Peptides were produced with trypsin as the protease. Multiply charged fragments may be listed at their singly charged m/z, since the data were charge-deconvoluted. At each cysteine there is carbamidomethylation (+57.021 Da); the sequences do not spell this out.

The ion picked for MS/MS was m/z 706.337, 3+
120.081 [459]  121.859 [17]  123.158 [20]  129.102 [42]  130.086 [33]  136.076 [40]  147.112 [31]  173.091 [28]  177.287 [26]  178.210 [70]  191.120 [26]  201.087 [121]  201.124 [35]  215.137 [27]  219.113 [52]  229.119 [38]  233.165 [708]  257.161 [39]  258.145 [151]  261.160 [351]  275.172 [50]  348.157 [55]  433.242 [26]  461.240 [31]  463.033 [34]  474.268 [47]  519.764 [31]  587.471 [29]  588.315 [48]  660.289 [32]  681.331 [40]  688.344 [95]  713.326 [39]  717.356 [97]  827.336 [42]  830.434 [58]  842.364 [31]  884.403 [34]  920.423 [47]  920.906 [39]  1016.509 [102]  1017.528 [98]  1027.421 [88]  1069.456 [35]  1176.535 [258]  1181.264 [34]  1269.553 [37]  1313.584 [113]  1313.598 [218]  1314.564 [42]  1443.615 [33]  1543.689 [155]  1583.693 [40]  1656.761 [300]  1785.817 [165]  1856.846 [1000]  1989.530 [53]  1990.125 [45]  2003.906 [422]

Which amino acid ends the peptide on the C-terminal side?
Lysine, K.

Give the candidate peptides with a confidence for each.
LFAELTEHCGELENAQQK (firm, 99%)

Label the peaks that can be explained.
120.081 -> F immonium, 129.102 -> y1-H2O, 130.086 -> y1-NH3, 147.112 -> y1, 173.091 -> internal-AE-CO, 191.120 -> internal-FA-CO, 201.087 -> internal-AE, 219.113 -> internal-FA, 233.165 -> a2, 257.161 -> y2-H2O, 258.145 -> y2-NH3, 261.160 -> b2, 275.172 -> y2, 348.157 -> internal-FAE, 433.242 -> a4, 461.240 -> b4, 474.268 -> y4, 588.315 -> y5, 717.356 -> y6, 830.434 -> y7, 884.403 -> y15-H2O^2+, 920.423 -> y16-NH3^2+, 1016.509 -> y9, 1176.535 -> y10, 1269.553 -> b11-H2O, 1313.584 -> y11, 1543.689 -> y13, 1656.761 -> y14, 1785.817 -> y15, 1856.846 -> y16, 2003.906 -> y17

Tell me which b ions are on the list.
b2 and b4.